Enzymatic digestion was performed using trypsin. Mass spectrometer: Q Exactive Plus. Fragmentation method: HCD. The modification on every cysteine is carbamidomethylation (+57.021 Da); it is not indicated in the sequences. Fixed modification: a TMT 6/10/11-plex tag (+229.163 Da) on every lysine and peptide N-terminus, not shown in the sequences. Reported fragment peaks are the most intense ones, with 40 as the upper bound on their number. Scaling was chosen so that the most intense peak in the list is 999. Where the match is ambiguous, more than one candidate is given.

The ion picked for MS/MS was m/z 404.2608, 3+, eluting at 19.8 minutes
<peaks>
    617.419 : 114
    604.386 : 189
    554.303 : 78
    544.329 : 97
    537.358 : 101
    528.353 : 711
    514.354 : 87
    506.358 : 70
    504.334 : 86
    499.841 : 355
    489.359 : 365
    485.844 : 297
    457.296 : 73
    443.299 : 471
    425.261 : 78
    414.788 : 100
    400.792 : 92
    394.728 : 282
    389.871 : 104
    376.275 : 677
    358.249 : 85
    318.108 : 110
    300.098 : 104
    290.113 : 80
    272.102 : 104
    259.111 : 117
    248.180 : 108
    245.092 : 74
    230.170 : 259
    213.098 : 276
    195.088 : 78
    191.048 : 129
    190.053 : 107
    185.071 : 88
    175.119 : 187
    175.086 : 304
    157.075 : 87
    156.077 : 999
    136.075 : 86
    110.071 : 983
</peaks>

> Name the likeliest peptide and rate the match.
1. KQLGLGH - probable

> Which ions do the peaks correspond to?
156.077 = y1, 213.098 = y2, 358.249 = b2(2+), 414.788 = b3(2+), 443.299 = b4(2+), 499.841 = b5(2+), 528.353 = b6(2+), 195.088 = y2-H2O, 110.071 = H immonium, 230.170 = tag ion